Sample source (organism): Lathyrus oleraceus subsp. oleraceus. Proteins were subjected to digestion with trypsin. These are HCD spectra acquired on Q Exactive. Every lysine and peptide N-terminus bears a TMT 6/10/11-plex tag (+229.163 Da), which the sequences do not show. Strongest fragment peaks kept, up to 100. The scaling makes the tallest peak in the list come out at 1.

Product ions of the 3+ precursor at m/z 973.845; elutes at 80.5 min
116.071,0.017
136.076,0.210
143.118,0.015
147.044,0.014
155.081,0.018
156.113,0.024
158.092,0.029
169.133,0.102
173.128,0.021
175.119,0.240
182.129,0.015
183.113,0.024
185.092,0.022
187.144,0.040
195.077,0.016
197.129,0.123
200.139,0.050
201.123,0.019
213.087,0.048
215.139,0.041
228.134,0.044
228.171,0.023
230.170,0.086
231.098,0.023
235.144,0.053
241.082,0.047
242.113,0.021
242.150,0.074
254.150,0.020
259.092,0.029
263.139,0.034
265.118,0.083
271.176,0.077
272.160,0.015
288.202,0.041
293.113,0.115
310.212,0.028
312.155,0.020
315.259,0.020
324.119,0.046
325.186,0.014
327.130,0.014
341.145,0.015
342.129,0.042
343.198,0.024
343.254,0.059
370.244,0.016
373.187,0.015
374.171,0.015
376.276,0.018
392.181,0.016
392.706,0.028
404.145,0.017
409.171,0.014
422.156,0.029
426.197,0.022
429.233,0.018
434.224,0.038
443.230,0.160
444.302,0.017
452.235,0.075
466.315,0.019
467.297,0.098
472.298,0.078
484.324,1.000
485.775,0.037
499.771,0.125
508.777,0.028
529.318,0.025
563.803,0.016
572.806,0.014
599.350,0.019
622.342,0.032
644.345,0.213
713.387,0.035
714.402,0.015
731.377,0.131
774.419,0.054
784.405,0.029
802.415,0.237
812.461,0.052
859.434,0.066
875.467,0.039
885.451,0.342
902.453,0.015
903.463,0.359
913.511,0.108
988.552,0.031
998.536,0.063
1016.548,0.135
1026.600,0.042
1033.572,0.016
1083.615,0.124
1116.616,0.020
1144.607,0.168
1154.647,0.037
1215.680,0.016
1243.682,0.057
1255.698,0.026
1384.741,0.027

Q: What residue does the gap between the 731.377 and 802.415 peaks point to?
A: Measured gap 71.038 versus residue mass 71.037: a match to alanine (A).

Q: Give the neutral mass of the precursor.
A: Evaluating 3 × (m/z − 1.00728) gives 2918.513 Da.

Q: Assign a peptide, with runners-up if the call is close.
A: LEGDSATIQVYEETAGLTVNDPVLR
ID confidence: high

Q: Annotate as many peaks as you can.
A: 136.076 (imm. Y), 158.092 (y1-17), 169.133 (internal-PV-28), 173.128 (internal-TV-28), 175.119 (y1), 183.113 (internal-TV-18), 185.092 (internal-DP-28), 187.144 (internal-TI-28), 197.129 (internal-PV), 200.139 (internal-QV-28), 201.123 (internal-TV), 213.087 (internal-DP), 215.139 (internal-TI), 228.134 (internal-QV), 230.170 (cleaved tag), 231.098 (internal-ET), 235.144 (internal-VY-28), 241.082 (internal-EE-18), 242.150 (internal-IQ), 254.150 (internal-GLT-18), 259.092 (internal-EE), 263.139 (internal-VY), 265.118 (internal-YE-28), 271.176 (y2-17), 272.160 (internal-GLT), 288.202 (y2), 293.113 (internal-YE), 310.212 (internal-PVL), 312.155 (internal-DPV), 315.259 (a1), 325.186 (internal-TIQ-18), 327.130 (internal-NDP), 343.198 (internal-TIQ), 343.254 (b1), 370.244 (y3-17), 374.171 (internal-VYE-18), 392.181 (internal-VYE), 404.145 (internal-YEE-18), 422.156 (internal-YEE), 426.197 (internal-VNDP), 444.302 (a2), 466.315 (y4-18), 467.297 (y4-17), 472.298 (b2), 484.324 (y4), 529.318 (b3), 599.350 (y5), 644.345 (b4), 713.387 (y6), 731.377 (b5), 774.419 (a6), 784.405 (b6-18), 802.415 (b6), 812.461 (y7), 875.467 (a7), 885.451 (b7-18), 903.463 (b7), 913.511 (y8), 988.552 (a8), 998.536 (b8-18), 1016.548 (b8), 1026.600 (y9), 1083.615 (y10), 1116.616 (a9), 1144.607 (b9), 1154.647 (y11), 1215.680 (a10), 1243.682 (b10), 1255.698 (y12), 1384.741 (y13)